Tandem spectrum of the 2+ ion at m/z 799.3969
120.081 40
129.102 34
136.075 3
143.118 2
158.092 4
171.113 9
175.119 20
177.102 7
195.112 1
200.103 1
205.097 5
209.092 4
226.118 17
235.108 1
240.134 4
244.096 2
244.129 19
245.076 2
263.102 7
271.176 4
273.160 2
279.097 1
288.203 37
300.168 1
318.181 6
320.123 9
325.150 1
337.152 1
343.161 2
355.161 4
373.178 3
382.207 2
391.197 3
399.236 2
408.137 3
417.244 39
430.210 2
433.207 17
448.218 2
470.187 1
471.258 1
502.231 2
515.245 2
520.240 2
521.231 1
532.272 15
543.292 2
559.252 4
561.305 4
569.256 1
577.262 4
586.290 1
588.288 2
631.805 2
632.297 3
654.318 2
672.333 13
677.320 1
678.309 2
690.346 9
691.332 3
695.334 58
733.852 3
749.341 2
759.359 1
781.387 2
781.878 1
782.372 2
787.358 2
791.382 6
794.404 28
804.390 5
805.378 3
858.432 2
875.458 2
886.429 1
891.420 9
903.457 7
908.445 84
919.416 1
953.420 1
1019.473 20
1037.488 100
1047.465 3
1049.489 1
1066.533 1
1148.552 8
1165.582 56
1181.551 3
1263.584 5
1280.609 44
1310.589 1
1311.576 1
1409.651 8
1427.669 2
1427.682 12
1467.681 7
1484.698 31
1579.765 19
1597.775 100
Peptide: LGFDKENVYDELR
Confidence in the match: 99%
Monoisotopic mass: 1596.7784 Da; Precursor mass error: +0.5 ppm; Backbone bonds with an ion: 12 of 12; Neutral mass: 1596.779 Da
Explained peaks:
120.081	F immonium
136.075	Y immonium
143.118	a2+
158.092	y1-NH3+
171.113	b2+
175.119	y1+
177.102	int GF-CO
205.097	int GF
235.108	int FD-CO
244.129	int DK
245.076	int DE
263.102	int FD
271.176	y2-NH3+
279.097	int YD
288.203	y2+
300.168	b3-H2O+
318.181	b3+
320.123	int GFD
325.150	int ENV-H2O
343.161	int ENV
391.197	int FDK
399.236	y3-H2O+
408.137	int YDE
417.244	y3+
433.207	b4+
448.218	int GFDK
471.258	int KENV
515.245	y4-NH3+
520.240	int FDKE
532.272	y4+
543.292	b5-H2O+
561.305	b5+
631.805	y10-H2O++
632.297	y10-NH3++
672.333	b6-H2O+
677.320	y5-H2O+
678.309	y5-NH3+
690.346	b6+
695.334	y5+
733.852	y12-H2O++
787.358	b7-NH3+
794.404	y6+
804.390	b7+
875.458	a8+
886.429	b8-NH3+
891.420	y7-NH3+
903.457	b8+
908.445	y7+
1019.473	y8-H2O+
1037.488	y8+
1049.489	b9-NH3+
1148.552	y9-NH3+
1165.582	y9+
1181.551	b10+
1263.584	y10-NH3+
1280.609	y10+
1310.589	b11+
1427.682	y11+
1467.681	y12-NH3+
1484.698	y12+
1597.775	prec+

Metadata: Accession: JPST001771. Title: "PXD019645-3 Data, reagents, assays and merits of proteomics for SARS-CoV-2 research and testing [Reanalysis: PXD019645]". Experimental condition: material: cells. Protease used: trypsin. Which instrument? Orbitrap Fusion Lumos.